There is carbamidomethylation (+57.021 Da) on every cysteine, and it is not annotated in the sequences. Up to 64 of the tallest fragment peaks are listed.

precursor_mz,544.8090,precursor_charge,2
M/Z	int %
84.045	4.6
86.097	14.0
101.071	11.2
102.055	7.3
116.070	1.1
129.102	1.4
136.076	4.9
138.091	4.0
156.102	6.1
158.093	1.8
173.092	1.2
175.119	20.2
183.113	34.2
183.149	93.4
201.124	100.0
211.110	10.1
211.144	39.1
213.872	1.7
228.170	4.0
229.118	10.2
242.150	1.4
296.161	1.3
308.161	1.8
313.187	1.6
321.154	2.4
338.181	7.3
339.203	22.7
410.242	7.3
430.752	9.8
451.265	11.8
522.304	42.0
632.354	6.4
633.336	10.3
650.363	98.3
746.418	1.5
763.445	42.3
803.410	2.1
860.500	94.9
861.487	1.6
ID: EVPLQALYR, probability 0.75 / EVPIQAIYR, probability 0.10 / EVPIQALYR, probability 0.10
The I/L forms fit the peaks equally well.
Measured neutral mass: 1087.603 Da
Labelled peaks, assuming the first:
| m/z | ion |
|---|---|
| 84.045 | E-H2O immonium |
| 86.097 | L/I immonium |
| 101.071 | Q immonium |
| 102.055 | a1 |
| 136.076 | Y immonium |
| 158.093 | y1-NH3 |
| 175.119 | y1 |
| 183.149 | int PL-CO |
| 201.124 | a2 |
| 211.110 | b2-H2O |
| 211.144 | int PL |
| 229.118 | b2 |
| 242.150 | int LQ |
| 308.161 | b3-H2O |
| 313.187 | int LQA |
| 321.154 | y2-NH3 |
| 338.181 | y2 |
| 339.203 | int PLQ |
| 410.242 | int PLQA |
| 430.752 | y7^2+ |
| 451.265 | y3 |
| 522.304 | y4 |
| 633.336 | y5-NH3 |
| 650.363 | y5 |
| 746.418 | y6-NH3 |
| 763.445 | y6 |
| 860.500 | y7 |

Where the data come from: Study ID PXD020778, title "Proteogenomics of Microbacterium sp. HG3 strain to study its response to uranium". The sample was prepared from Microbacterium sp. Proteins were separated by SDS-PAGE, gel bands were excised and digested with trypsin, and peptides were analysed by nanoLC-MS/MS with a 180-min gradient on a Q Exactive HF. Recorded for this sample: strain: HG3. Digestion: trypsin. Spectra from Q Exactive HF.